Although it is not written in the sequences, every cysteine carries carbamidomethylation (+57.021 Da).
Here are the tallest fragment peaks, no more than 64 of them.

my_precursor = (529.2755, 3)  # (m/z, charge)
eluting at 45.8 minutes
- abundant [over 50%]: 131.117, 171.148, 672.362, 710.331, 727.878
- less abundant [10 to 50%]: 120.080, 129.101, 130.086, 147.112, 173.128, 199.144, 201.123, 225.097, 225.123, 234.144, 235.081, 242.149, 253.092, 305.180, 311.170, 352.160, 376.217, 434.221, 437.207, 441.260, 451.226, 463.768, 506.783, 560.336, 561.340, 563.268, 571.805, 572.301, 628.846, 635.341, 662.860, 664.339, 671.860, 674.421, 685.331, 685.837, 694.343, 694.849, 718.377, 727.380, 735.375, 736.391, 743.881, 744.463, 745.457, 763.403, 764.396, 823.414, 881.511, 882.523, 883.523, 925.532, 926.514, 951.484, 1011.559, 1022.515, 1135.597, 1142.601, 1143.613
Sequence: VVN(deam)HIAQLFEEASK, 0.90
Monoisotopic mass: 1584.8148 Da
Precursor error: -6.4 ppm
Share of listed intensity explained: 41%
Source protein: Guanyl-specific ribonuclease pgl-1 (pgl-1, Q9TZQ3)
Residues the ladder does not order: N3-H4
Interpreted peaks:
a2	171.148
y6	710.331
y9	1022.515
imm F	120.080
y1	147.112
y3	305.180
y1-H2O	129.101
y5	563.268
y4	434.221
b7	763.403
y1-NH3	130.086
y10	1135.597
y13 2+	743.881
y12 2+ 13C	694.849
y7	823.414
y2	234.144
y12 2+	694.343
y12-NH3 2+	685.837
y8	951.484
b4	451.226
y12-H2O 2+	685.331
b6	635.341
y13-NH3 2+	735.375
internal-VN(deam)H	352.160
b2	199.144

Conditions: The sample analysed here came from Caenorhabditis elegans. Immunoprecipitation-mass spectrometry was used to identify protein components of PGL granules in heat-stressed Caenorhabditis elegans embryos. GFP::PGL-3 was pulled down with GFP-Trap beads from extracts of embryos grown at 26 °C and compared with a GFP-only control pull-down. Proteolytic enzyme: trypsin. Acquired on Orbitrap Exploris 480 with HCD.